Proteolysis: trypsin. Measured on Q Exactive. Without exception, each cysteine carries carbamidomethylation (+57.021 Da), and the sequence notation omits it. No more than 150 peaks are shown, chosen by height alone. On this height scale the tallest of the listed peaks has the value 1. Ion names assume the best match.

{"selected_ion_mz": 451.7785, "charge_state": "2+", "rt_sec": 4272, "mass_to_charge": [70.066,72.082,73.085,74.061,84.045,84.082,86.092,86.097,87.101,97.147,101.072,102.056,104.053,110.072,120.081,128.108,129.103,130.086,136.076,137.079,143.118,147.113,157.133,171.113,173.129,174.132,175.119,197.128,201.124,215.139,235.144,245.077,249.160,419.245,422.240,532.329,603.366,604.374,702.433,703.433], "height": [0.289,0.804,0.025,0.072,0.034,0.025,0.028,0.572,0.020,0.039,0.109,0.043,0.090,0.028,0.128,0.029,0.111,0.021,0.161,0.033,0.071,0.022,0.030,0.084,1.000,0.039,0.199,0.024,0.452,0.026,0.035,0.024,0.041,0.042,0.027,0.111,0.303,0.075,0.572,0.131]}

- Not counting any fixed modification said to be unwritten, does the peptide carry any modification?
  None to report.

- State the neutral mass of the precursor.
  The value is 901.542 Da, the product of (m/z − 1.00728) and 2.

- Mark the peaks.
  [(175.119, "y1 +R"), (419.245, "y3 +ML"), (532.329, "y4 +L"), (603.366, "y5 +A"), (702.433, "y6 +V"), (201.124, "b2 +TV"), (74.061, "a1"), (173.129, "a2"), (143.118, "int(VA-CO)"), (171.113, "int(VA)"), (72.082, "immonium V"), (86.097, "immonium L/I"), (104.053, "immonium M"), (73.085, "immonium V isotope"), (87.101, "immonium L/I isotope"), (174.132, "a2 isotope"), (604.374, "y5 isotope"), (703.433, "y6 isotope")]

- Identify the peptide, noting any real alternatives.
  #1 TVVALMLR, probability 99%

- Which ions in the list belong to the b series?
  b2.

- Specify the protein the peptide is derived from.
  Transport permease protein (Pden_5039, A1BC55), residues 4 to 11 (shared; other genes: 1).

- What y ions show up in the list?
  y1, y3, y4, y5 and y6.

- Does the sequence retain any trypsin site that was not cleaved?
  No missed sites.